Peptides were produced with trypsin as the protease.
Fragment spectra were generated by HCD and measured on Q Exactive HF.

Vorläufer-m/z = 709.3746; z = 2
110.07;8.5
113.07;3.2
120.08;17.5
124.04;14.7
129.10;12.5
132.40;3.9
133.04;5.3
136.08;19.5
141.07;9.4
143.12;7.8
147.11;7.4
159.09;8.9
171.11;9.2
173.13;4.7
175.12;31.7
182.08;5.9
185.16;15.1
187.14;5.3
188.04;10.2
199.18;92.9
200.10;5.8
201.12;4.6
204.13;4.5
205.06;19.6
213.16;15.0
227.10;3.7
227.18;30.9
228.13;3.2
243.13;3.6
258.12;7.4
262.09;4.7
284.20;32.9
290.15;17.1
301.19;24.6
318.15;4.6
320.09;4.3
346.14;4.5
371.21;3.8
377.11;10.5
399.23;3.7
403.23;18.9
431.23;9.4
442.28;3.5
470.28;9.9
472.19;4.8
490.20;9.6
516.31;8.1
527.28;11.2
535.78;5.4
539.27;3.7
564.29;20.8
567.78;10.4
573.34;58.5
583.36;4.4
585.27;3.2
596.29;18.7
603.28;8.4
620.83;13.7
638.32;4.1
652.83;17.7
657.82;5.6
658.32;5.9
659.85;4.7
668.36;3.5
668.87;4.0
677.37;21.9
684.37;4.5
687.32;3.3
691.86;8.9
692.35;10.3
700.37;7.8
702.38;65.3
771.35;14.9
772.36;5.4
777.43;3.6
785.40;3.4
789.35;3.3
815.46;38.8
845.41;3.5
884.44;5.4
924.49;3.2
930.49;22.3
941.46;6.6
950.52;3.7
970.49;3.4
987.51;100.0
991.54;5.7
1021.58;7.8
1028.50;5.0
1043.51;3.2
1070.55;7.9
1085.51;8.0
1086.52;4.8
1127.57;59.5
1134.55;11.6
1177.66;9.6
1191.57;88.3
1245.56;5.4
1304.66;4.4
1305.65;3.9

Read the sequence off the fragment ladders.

The precursor sits at m/z 709.3746 with charge 2+, so the neutral mass is 1416.735 Da.

y fragments, read from the C-terminus, starting with one water and one proton (19.018):
y1 175.12: +156.10 = R
y2 290.15: +115.03 = D
y3 403.23: +113.08 = L/I
y4 516.31: +113.08 = L/I
y5 573.34: +57.03 = G
y6 702.38: +129.04 = E
y7 815.46: +113.08 = L/I
y8 930.49: +115.03 = D
y9 987.51: +57.02 = G
y10 1134.55: +147.04 = M(+15.99)
y11 1191.57: +57.02 = G
y12 1304.66: +113.09 = L/I
Step from the final y ion to the whole peptide (MH+): 113.08 = L/I

b series | from N-terminus | start H+ (1.007):
b2 227.18: +226.17 = possibly L/I + L/I
b3 284.20: +57.02 = G
b4 431.23: +147.03 = M(+15.99)
b6 603.28: +172.05 = a gap that could be D + G
b8 845.41: +242.13 = a gap that could be E + L/I, or K + N

LLGM[+15.9949]GDIEGLIDR matches; calculated mass 1416.728 Da. The masses do not tell L from I, so that choice is not read from the ladders.

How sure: very high
Peaks accounted for:
int LG-CO	143.12
int LG	171.11
y1	175.12
a2	199.18
int GM[+15.9949]	205.06
b2	227.18
int IE	243.13
int GM[+15.9949]G	262.09
b3	284.20
y2	290.15
int LGM[+15.9949]	318.15
int M[+15.9949]GD	320.09
int GM[+15.9949]GD	377.11
y7-H2O 2+	399.23
y3	403.23
b4	431.23
y4	516.31
y10-CH4SO 2+	535.78
y11-CH4SO 2+	564.29
y10 2+	567.78
y5	573.34
b6-H2O	585.27
y11 2+	596.29
b6	603.28
y12-CH4SO 2+	620.83
y12 2+	652.83
parent-CH4SO 2+	677.37
y6-H2O	684.37
parent-H2O 2+	700.37
y6	702.38
y7	815.46
b8	845.41
y8	930.49
y9	987.51
y10-CH4SO	1070.55
y11-CH4SO	1127.57
y10	1134.55
y11	1191.57
y12	1304.66
Probably mixed in: LVAWIVAQC[+57.0215]GSGIDEPEPGK/3 at m/z 709.36, with y1 147.11, y2 204.13, b2 213.16, y3 301.19, b4 470.28, y5 527.28, b5 583.36, y7 771.35, y8 884.44, y10 1028.50, y11 1085.51